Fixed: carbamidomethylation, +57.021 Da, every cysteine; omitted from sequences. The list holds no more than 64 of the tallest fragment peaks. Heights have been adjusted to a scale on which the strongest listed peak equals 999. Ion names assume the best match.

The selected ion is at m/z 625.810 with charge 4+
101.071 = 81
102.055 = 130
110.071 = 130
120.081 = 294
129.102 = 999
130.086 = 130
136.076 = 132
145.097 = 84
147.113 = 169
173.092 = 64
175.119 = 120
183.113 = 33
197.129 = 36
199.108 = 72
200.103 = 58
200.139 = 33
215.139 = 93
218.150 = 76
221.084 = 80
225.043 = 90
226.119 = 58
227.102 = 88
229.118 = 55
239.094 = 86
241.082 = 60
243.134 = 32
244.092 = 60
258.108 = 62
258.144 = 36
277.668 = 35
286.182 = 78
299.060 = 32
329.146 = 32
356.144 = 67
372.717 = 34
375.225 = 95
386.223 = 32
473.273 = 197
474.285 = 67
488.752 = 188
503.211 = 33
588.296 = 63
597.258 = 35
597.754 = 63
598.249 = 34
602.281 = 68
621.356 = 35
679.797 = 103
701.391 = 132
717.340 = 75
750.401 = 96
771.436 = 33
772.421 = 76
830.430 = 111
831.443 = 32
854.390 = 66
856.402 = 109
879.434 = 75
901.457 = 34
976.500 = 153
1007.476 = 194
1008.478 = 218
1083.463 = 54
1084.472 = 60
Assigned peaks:
- 147.113: y1 +K
- 218.150: y2 +A
- 473.273: y5 +GPT
- 588.296: y6 +D
- 717.340: y7 +E
- 854.390: y8 +H
- 1083.463: y10 +DN
- 679.797: y12^2+ +FQ
- 129.102: b2^2+ +KK
- 771.436: b7
- 386.223: b7^2+
- 130.086: y1-17
- 200.139: y2-18
- 597.258: y11-18^2+
- 597.754: y11-17^2+
- 145.097: internal-TA-28
- 173.092: internal-TA
- 199.108: internal-PT
- 200.103: internal-AQ
- 215.139: internal-EI-28
- 243.134: internal-EI
- 244.092: internal-DQ
- 258.108: internal-QE
- 329.146: internal-AQE
- 101.071: immonium Q
- 102.055: immonium E
- 110.071: immonium H
- 120.081: immonium F
- 1084.472: y10 M+1
Proposed sequence: KKDQVTAQEIFQDNHEDGPTAK selected as M+1
Chance of being right: 90%
Chemical formula: C106H167N31O39 | Calculated mass: 2498.2037 Da | Matched intensity: 54% | Precursor neutral mass: 2499.211 Da (M+1 peak)

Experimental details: organism=Homo sapiens. Recorded for this sample: material: fibroblast cells; treatment: interleukin 1-beta; extract: nuclear protein fraction; method: data-dependent LC-MS/MS, Q Exactive, label-free. Proteolytic enzyme: trypsin. The fragmentation method was HCD.